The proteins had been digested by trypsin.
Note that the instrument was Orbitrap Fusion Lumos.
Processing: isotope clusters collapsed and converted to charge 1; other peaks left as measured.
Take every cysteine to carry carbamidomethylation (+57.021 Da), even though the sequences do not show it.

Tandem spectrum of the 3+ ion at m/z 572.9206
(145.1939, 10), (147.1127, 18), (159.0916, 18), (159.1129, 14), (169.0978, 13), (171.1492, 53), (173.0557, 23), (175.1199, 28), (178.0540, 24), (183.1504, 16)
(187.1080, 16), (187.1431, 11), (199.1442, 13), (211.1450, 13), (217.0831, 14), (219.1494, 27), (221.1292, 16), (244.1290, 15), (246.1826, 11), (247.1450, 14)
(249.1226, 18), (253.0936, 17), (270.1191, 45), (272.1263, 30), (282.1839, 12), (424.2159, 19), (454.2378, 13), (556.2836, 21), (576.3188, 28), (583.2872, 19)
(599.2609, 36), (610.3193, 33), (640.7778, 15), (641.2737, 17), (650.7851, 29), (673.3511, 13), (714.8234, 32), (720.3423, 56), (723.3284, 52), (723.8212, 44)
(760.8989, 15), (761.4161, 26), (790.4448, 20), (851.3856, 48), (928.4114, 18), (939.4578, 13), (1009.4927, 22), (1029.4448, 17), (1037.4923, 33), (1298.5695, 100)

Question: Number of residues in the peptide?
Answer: 15 residues.

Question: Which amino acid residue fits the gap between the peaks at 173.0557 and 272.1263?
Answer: Here the gap is 99.0706, a match for valine (V) with its residue mass of 99.0684.

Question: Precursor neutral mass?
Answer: With 1.00728 as the proton mass, (m/z − 1.00728) × 3 = 1715.740 Da.

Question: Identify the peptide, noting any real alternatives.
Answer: GDVFTCSVMHEALHN
Certainty: firm

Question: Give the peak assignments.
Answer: 159.1129 -> int. SV-CO | 169.0978 -> int. SV-H2O | 173.0557 -> b2 | 187.1080 -> int. SV | 219.1494 -> int. VF-CO | 221.1292 -> int. FT-CO | 244.1290 -> a3 | 247.1450 -> int. VF | 249.1226 -> int. FT | 253.0936 -> y2-NH3 | 270.1191 -> y2 | 272.1263 -> b3 | 454.2378 -> y4 | 583.2872 -> y5 | 599.2609 -> y10²⁺ | 640.7778 -> y11-H2O²⁺ | 641.2737 -> y11-NH3²⁺ | 720.3423 -> y6 | 723.3284 -> y12²⁺ | 851.3856 -> y7 | 1037.4923 -> y9 | 1298.5695 -> y11

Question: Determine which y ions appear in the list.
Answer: y2, y4, y5, y6, y7, y9, y10, y11 and y12.

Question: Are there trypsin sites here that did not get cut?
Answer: There are none.

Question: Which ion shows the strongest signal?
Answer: The ion y11 gives the peak at m/z 1298.5695; it corresponds to the last 11 residues (TCSVMHEALHN), charge 1+.